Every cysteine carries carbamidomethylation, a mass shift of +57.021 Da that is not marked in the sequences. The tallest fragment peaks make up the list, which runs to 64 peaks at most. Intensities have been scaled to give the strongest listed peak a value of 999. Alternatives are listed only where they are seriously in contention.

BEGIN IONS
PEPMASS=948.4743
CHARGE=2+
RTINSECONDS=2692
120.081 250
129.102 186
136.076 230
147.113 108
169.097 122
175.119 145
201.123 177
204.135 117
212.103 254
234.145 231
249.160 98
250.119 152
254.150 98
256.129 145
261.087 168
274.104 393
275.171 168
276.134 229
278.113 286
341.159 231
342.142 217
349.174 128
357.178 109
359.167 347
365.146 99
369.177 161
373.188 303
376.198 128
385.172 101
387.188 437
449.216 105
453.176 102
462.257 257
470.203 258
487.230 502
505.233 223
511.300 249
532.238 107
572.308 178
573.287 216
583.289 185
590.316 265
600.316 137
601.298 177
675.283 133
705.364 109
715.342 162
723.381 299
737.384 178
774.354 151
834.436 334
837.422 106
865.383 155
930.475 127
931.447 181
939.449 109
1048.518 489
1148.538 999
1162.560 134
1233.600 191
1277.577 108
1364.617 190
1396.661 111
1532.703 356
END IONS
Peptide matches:
1. ISADLYANPNNPDHVAGK 0.90
Modified residues: none
Theoretical neutral mass: 1894.9173 Da
Error: +8.8 ppm
Matched intensity: 30%
Cleavages seen: 12 of 17
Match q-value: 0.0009
From protein: Citrate lyase alpha chain (citF, Q73M78)
Taxon: Treponema denticola
Stretches of unproven order: I1-S2, A3-D4, P9-N10, P12-D13, H14-V15
Ions assigned:
147.11  y1
204.14  y2
275.17  y3
511.30  y5
723.38  y7
837.42  y8
1048.52  y10
1162.56  y11
1233.60  y12
1396.66  y13
201.12  b2
387.19  b4
129.10  y1-H2O
705.36  y7-H2O
254.15  b3-H2O
369.18  b4-H2O
274.10  int SAD
449.22  int PDHV
675.28  int PNNPDH
136.08  immonium Y

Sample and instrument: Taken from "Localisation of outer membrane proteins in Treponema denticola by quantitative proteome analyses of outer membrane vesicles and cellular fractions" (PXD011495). The sample was obtained from Treponema denticola ATCC 35405. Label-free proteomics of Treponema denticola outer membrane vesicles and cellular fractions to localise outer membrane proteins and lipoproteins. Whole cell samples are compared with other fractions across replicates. Sample conditions: strain: ATCC 35405. Protein cleavage by trypsin. MS/MS on Q Exactive, fragmentation by HCD.